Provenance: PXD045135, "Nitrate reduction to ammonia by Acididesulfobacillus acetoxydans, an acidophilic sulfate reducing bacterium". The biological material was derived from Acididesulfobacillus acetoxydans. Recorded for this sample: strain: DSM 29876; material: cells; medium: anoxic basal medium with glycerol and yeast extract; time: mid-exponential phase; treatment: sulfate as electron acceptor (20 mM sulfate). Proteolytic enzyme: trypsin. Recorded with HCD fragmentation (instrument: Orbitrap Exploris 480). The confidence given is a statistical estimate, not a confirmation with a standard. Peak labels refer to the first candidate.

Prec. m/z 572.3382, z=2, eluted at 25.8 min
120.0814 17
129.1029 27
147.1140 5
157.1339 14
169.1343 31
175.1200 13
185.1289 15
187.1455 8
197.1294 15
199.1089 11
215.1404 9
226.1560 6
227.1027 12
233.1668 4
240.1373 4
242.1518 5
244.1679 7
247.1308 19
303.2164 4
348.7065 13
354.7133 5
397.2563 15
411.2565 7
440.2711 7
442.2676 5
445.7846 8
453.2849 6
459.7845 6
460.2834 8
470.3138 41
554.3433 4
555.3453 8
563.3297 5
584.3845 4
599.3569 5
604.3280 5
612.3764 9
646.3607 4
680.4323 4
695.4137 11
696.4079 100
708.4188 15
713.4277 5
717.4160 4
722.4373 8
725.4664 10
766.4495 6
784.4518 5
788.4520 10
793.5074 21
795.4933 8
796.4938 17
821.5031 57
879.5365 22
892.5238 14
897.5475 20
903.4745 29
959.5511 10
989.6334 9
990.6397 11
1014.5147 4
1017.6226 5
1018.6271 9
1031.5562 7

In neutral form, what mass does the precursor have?
1142.662 Da; that is (m/z − 1.00728) times 2.

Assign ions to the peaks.
mz,ion
247.1308,y2 +LD
959.5511,y9
185.1289,b2 +LA
442.2676,b4 +EK
555.3453,b5 +L
612.3764,b6 +G
725.4664,b7 +I
796.4938,b8 +A
897.5475,b9 +T
708.4188,b7-NH3
354.7133,b7-NH3++
879.5365,b9-H2O
440.2711,b9-H2O++
157.1339,a2
584.3845,a6
563.3297,parent-H2O++
242.1518,internal-GIA

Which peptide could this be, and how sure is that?
LAEKLGIATLD
Probability: 99%

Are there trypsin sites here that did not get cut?
It contains 1, located after K4.

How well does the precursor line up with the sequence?
m/z calculated: 572.3346. Resulting error: +6.3 ppm.

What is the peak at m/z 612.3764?
m/z 612.3764: b6, the first 6 residues (LAEKLG), charge 1+.

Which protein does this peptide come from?
Carbon monoxide dehydrogenase (DEACI_1305, A0A8S0WZ83), residues 146 to 156.